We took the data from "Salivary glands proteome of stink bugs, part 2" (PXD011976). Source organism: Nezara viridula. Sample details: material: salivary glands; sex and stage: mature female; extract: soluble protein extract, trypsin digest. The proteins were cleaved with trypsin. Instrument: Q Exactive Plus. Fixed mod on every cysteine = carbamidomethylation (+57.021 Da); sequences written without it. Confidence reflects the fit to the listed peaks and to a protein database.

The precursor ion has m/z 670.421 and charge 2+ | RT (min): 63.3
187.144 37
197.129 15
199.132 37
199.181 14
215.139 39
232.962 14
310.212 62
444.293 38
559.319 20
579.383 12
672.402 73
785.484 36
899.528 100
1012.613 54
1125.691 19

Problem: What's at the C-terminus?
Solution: Arginine [R].

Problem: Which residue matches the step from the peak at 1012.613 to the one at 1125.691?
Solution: With a residue mass of 113.084, leucine or isoleucine (L/I) matches the gap of 113.078.

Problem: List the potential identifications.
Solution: ITLLNILDVGLR [confident]

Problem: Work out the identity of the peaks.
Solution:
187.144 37 a2
197.129 15 b2-H2O
199.132 37 ?
199.181 14 ?
215.139 39 b2
232.962 14 ?
310.212 62 b3-H2O
444.293 38 y4
559.319 20 y5
579.383 12 ?
672.402 73 y6
785.484 36 y7
899.528 100 y8
1012.613 54 y9
1125.691 19 y10

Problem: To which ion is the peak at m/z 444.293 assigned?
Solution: That's y4 at m/z 444.293, in other words the last 4 residues (VGLR), charge 1+.

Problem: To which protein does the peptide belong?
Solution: Valine--tRNA ligase (NEZAVI_LOCUS2904, A0A9P0H341), residues 909 to 920.

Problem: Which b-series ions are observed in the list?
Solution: b2.